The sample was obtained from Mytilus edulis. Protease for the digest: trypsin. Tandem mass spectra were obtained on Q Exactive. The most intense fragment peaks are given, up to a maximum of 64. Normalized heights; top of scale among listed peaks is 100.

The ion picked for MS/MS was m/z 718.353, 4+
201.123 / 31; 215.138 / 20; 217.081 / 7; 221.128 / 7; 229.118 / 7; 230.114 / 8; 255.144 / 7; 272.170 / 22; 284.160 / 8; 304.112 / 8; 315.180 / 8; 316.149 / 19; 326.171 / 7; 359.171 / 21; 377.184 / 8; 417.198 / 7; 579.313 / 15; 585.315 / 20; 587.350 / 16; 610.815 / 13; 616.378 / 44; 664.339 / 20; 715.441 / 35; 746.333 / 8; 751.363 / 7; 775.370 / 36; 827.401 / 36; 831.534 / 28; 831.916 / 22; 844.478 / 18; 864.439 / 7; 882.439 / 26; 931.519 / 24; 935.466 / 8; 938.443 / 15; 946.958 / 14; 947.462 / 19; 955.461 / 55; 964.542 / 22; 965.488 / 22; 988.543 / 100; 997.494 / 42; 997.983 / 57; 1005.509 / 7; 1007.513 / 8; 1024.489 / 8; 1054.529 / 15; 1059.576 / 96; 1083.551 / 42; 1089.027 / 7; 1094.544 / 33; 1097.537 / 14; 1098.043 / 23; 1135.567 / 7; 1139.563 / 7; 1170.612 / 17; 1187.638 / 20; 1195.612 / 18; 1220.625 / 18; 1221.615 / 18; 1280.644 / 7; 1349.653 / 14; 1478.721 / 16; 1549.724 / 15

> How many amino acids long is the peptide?
Its length is 24 residues.

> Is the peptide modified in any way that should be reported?
Yes. Modification list: oxidation on M6.

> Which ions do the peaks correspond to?
955.461 y7+
1083.551 y8+
997.494 y16++
775.370 y12++
827.401 y6+
201.123 b2+
882.439 y14++
1098.043 y18++ isotope
831.916 y13++
272.170 y2+
664.339 y5+
316.149 b3+
947.462 y15++ isotope
1220.625 y9+
1549.724 y12+
938.443 y7-NH3+
1097.537 y18++
946.958 y15++
1349.653 y10+
610.815 y9++
304.112 internal SDT
746.333 b7-H2O+
417.198 b4+
1089.027 y18-NH3++
255.144 y2-NH3+

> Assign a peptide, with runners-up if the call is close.
#1 LSDTLM[Oxidation]SITETLAEEHKQYTYQPR, 99%

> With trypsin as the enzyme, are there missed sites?
The number of missed sites is 1: after K17.

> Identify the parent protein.
Reverse transcriptase domain-containing protein (MEDL_15086, A0A8S3QXR4), residues 1212 to 1235 (not unique: other genes encoding it, 1).